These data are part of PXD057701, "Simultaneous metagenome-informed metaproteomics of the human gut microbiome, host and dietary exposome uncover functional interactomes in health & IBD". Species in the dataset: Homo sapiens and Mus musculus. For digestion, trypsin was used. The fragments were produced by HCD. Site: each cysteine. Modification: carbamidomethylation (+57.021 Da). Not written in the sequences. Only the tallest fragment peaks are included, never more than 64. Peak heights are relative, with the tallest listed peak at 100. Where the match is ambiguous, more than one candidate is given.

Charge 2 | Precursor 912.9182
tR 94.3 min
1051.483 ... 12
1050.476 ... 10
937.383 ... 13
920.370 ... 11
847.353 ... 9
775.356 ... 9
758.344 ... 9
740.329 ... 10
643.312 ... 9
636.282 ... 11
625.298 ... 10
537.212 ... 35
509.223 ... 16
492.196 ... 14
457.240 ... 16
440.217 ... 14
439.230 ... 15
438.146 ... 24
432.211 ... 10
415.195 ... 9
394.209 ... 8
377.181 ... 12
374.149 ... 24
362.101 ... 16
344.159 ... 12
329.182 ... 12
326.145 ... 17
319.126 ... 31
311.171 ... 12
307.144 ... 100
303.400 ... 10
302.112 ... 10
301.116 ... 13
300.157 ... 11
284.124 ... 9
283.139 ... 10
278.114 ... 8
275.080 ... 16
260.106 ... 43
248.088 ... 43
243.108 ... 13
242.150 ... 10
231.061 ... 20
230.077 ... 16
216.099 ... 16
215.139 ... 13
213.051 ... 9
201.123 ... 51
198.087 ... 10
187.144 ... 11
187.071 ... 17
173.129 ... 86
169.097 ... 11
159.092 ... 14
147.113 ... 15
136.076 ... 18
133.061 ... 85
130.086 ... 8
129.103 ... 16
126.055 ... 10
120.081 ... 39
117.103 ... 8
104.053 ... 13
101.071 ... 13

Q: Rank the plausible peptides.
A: VCNYVDWIQNTIADN [99%]

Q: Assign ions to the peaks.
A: 133.061 (y1) | 248.088 (y2) | 260.106 (b2) | 537.212 (b4) | 319.126 (y3) | 374.149 (b3) | 438.146 (CNY internal) | 231.061 (y2-17) | 136.076 (imm(Y)) | 326.145 (QNT-18 internal) | 457.240 (IQNT internal) | 230.077 (y2-18) | 159.092 (imm(W)) | 301.116 (y3-18) | 101.071 (imm(Q)) | 937.383 (b7) | 311.171 (NTI-18 internal) | 377.181 (NYV internal) | 344.159 (QNT internal) | 329.182 (NTI internal) | 1051.483 (b8+i) | 300.157 (IAD internal) | 920.370 (b7-17) | 636.282 (b5) | 1050.476 (b8) | 432.211 (y4) | 415.195 (DWI internal) | 775.356 (y7)

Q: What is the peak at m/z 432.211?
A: The peak at m/z 432.211 is y4: the last 4 residues (IADN), charge 1+.

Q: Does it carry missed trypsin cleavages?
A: None.